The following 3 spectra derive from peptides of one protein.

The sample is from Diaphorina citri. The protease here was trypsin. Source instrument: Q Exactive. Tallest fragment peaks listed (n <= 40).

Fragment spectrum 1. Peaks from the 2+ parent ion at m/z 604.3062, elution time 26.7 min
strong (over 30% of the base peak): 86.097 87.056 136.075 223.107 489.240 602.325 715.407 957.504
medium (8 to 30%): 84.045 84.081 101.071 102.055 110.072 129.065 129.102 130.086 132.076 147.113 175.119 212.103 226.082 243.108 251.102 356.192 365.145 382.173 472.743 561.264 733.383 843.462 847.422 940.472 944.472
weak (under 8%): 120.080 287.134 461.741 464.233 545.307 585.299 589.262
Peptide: SYNQLIGQER (confident)
Identified fragments: 175.12 is y1, 489.24 is y4, 602.33 is y5, 715.41 is y6, 843.46 is y7, 957.50 is y8, 251.10 is b2, 365.15 is b3, 287.13 is y2-NH3, 585.30 is y5-NH3, 589.26 is b5-NH3, 223.11 is a2, 243.11 is int NQ, 356.19 is int NQL, 84.05 is imm. E-H2O, 86.10 is imm. L/I, 87.06 is imm. N, 101.07 is imm. Q, 102.06 is imm. E, 136.08 is imm. Y

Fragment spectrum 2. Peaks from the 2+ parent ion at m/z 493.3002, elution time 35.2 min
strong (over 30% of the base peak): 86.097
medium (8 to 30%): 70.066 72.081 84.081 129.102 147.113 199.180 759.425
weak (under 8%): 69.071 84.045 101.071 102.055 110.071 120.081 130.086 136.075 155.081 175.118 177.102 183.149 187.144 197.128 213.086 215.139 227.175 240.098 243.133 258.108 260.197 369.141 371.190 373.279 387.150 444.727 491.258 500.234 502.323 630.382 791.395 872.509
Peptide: ILEQEILK (confident)
Identified fragments: 147.11 is y1, 260.20 is y2, 373.28 is y3, 502.32 is y4, 630.38 is y5, 759.43 is y6, 872.51 is y7, 227.18 is b2, 129.10 is y1-H2O, 130.09 is y1-NH3, 199.18 is a2, 215.14 is int LE-CO, 240.10 is int EQ-H2O, 243.13 is int LE, 258.11 is int EQ, 369.14 is int EQE-H2O, 371.19 is int LEQ, 387.15 is int EQE, 500.23 is int LEQE, 84.05 is imm. E-H2O, 84.08 is imm. K-NH3, 86.10 is imm. L/I, 101.07 is imm. Q, 102.06 is imm. E

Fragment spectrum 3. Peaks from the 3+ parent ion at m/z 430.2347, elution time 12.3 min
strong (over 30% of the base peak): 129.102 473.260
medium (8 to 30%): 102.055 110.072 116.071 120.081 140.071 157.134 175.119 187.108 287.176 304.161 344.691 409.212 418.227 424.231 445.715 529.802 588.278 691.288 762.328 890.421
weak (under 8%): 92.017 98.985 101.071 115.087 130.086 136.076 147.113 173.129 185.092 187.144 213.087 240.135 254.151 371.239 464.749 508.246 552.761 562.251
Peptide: ETLKEDRLER (confident)
Identified fragments: 175.12 is y1, 304.16 is y2, 287.18 is y4 2+, 344.69 is y5 2+, 409.21 is y6 2+, 473.26 is y7 2+, 529.80 is y8 2+, 464.75 is y7-NH3 2+, 213.09 is b2-H2O, 102.06 is a1, 424.23 is precursor-H2O 3+

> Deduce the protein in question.
Uncharacterized protein PFB0145c-like (LOC103511844, A0A3Q0J3L7).

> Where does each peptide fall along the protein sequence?
SYNQLIGQER (109-118), ILEQEILK (675-682), ETLKEDRLER (1067-1076).

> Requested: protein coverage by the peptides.
Out of 1155 residues, 28; that is 2%.